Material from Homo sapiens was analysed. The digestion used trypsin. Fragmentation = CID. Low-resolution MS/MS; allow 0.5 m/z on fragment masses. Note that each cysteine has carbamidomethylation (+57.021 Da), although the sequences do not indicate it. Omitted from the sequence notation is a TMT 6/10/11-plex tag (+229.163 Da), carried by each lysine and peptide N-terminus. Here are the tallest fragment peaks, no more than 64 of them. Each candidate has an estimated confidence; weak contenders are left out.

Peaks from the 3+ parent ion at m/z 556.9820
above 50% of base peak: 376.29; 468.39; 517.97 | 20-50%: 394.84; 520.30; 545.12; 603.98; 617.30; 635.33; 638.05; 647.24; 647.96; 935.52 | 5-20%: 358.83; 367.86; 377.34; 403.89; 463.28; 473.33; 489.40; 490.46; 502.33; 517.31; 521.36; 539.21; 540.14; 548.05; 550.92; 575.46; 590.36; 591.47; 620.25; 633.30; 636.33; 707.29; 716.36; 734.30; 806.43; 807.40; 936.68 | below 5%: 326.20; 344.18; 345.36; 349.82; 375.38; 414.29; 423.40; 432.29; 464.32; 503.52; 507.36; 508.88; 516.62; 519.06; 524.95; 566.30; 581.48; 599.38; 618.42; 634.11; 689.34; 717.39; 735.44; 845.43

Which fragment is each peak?
y1 376.29 | y2 463.28 | y3 520.30 | y4 635.33 | y6++ 432.29 | b4 620.25 | b5 707.29 | b6 806.43 | b6++ 403.89 | b7 935.52 | b7++ 468.39 | b8++ 517.97 | b10++ 603.98 | b11++ 647.24 | y3-H2O 502.33 | y4-H2O 617.30 | y5-H2O 716.36 | y6-H2O 845.43 | b5-H2O 689.34 | b6-H2O++ 394.84 | y1 isotope 377.34 | y2 isotope 464.32 | y3-H2O isotope 503.52 | y3 isotope 521.36 | y4-H2O isotope 618.42 | y4 isotope 636.33 | b6 isotope 807.40 | b7 isotope 936.68

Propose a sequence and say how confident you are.
  GSVFSVEVDGSK: 0.90

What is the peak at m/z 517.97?
The ion b8++ gives the peak at m/z 517.97; it corresponds to the first 8 residues (GSVFSVEV), charge 2+.

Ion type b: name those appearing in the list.
b4, b5, b6, b7, b8, b10 and b11.

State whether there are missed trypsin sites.
Zero.